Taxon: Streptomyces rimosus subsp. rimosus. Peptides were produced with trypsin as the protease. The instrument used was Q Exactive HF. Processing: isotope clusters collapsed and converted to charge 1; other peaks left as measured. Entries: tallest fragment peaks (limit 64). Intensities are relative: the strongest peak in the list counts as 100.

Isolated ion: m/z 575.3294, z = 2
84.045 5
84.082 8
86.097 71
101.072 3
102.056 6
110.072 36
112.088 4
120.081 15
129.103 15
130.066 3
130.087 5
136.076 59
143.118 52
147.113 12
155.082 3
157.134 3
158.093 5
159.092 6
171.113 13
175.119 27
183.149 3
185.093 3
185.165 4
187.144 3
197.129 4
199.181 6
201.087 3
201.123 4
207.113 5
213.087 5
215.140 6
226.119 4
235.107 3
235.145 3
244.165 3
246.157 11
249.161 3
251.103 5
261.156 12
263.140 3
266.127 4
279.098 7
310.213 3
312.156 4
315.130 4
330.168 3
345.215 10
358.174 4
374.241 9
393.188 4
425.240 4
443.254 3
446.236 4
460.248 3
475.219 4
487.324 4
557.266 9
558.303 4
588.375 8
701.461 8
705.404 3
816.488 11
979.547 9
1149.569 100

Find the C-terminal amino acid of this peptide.
Lysine, written K.

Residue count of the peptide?
It has 10 residues.

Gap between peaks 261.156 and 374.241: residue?
The match is leucine or isoleucine (L/I): gap 113.085, residue mass 113.084.

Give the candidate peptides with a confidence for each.
GIYDLTLLNK (prob. 99%)

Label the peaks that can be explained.
86.097,L/I immonium
136.076,Y immonium
143.118,a2+
129.103,y1-H2O+
171.113,b2+
261.156,y2+
147.113,y1+
816.488,y7+
979.547,y8+
374.241,y3+
84.082,K-NH3 immonium
701.461,y6+
588.375,y5+
279.098,int YD
215.140,int LT
130.087,y1-NH3+
251.103,int YD-CO
487.324,y4+
312.156,int DLT-H2O
197.129,int LT-H2O
330.168,int DLT
187.144,int LT-CO
443.254,int DLTL

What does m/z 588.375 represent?
Assignment for m/z 588.375: y5+, i.e. the last 5 residues (TLLNK), charge 1+.

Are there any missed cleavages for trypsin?
None present.

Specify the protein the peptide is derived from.
Aliphatic sulfonates-binding protein (ssuA3, A0ABY3YWW1), residues 341 to 350.

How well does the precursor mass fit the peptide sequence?
By calculation the m/z is 575.3293, which means an error of +0.1 ppm.